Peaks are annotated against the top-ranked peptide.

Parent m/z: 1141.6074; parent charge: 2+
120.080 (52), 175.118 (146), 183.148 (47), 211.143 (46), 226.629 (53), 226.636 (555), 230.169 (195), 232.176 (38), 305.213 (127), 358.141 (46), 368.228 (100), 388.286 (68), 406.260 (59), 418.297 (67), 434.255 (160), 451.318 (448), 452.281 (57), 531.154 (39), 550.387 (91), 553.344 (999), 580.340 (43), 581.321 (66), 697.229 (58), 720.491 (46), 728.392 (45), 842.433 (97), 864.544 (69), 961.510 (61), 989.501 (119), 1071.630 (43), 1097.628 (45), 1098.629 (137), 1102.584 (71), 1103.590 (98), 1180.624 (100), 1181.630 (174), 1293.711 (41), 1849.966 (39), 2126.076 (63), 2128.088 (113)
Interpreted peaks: 175.118: y1 +R, 553.344: y5, 1180.624: y11, 1293.711: y12 +L, 434.255: b1 +(tmtpro)-E, 581.321: b2 +F, 728.392: b3 +F, 842.433: b4 +N, 989.501: b5 +F, 1102.584: b6 +L, 368.228: y3-NH3, 1181.630: b7-H2O, 406.260: a1, 961.510: a5, 183.148: int(LP-CO), 211.143: int(LP), 120.080: imm(F), 305.213: intact tag
Proposed peptide: (tmtpro)-EFFNFLPLSSQDPAPIR (near certain, 99%)
Mods: a TMTpro tag on the N-terminus | Elemental formula: C101[13C]7H161N23[15N]2O29 | Monoisotopic mass: 2281.2068 Da | Error: -2.9 ppm | Protein match: Propionyl-CoA carboxylase beta chain, mitochondrial (Pccb, Q99MN9) | Precursor neutral mass: 2281.200 Da

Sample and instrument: Source organism: Mus musculus. Conditions of this sample: material: tibialis anterior muscle; fraction: 30. Protein digestion was performed with trypsin. Data were collected with HCD fragmentation on Orbitrap Exploris 480.